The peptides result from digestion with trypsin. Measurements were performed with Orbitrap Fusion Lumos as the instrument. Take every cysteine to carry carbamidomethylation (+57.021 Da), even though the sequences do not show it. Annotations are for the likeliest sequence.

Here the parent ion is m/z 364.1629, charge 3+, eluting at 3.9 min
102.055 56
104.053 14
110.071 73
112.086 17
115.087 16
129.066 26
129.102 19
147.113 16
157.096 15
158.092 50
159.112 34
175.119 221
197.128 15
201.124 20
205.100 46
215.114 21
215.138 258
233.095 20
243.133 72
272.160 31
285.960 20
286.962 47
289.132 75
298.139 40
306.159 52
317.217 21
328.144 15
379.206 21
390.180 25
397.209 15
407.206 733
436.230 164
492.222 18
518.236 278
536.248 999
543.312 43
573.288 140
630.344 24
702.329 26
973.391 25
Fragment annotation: 175.119 = y1 +R | 379.206 = y3 +FG | 436.230 = y4 +G | 573.288 = y5 +H | 702.329 = y6 +E | 158.092 = y1-17 | 215.114 = y2-17 | 973.391 = y8-18 | 201.124 = a2 | 102.055 = immonium E | 110.071 = immonium H | 112.086 = immonium R-17
Sequence: VECEHGFGR
Posterior probability: 99%
Modified residues: only the fixed ones
Monoisotopic mass: 1089.4662 Da
Bond coverage: 5 of 8
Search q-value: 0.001
Stretches of unproven order: V1-C3, F7-G8